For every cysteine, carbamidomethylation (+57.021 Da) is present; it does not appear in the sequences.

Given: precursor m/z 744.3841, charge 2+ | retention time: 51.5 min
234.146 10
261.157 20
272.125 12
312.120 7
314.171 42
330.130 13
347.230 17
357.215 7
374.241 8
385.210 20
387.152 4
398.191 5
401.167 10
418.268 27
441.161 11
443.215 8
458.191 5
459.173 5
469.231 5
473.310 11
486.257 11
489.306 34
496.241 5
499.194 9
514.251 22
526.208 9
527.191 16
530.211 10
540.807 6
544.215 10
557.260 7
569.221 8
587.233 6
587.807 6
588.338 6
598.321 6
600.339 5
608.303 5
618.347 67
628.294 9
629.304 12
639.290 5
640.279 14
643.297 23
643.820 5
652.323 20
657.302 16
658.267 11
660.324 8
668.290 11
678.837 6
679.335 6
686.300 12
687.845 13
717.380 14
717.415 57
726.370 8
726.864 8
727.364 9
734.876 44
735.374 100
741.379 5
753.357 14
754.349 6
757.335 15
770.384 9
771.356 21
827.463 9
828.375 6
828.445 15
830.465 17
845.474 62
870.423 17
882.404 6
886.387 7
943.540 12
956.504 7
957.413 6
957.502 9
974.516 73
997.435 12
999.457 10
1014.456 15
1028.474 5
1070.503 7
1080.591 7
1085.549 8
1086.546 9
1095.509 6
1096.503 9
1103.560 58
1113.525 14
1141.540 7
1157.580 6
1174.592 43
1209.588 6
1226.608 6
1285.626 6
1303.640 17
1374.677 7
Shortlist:
#1 LAEAEEQVEAALSK (99%)
Chemical formula: C63H106N16O25; Monoisotopic mass: 1486.7515 Da; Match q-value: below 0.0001; Neutral mass: 1486.754 Da; Residues the ladder does not order: S13-K14
Annotation: 735.374: parent-H2O²⁺, 974.516: y9, 618.347: y6, 845.474: y8, 1103.560: y10, 717.415: y7, 1174.592: y11, 314.171: b3, 489.306: y5, 418.268: y4, 643.297: b6, 514.251: b5, 771.356: b7, 385.210: b4, 652.323: y12²⁺, 347.230: y3, 1303.640: y12, 870.423: b8, 828.445: y8-NH3, 330.130: internal EAE, 687.845: y13²⁺, 272.125: internal AEA, 486.257: a5, 999.457: b9, 234.146: y2, 401.167: internal AEAE, 827.463: y8-H2O, 957.502: y9-NH3, 1086.546: y10-NH3, 1085.549: y10-H2O, 357.215: a4, 1070.503: b10, 1141.540: b11, 1374.677: y13, 956.504: y9-H2O, 312.120: internal EAE-H2O, 679.335: y13-NH3²⁺, 678.837: y13-H2O²⁺, 587.807: y11²⁺, 1285.626: y12-H2O, 1157.580: y11-NH3, 458.191: internal AEEQ, 496.241: b5-H2O, 459.173: internal EAEE, 600.339: y6-H2O, 387.152: internal EEQ

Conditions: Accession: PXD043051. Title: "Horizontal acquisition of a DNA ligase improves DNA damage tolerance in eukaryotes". The biological material was derived from Adineta vaga. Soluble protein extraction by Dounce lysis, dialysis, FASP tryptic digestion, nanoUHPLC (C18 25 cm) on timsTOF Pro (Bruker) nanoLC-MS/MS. Sample details: material: whole animal soluble protein extract. Enzyme: trypsin. The mass spectrometer used for acquisition was timsTOF Pro.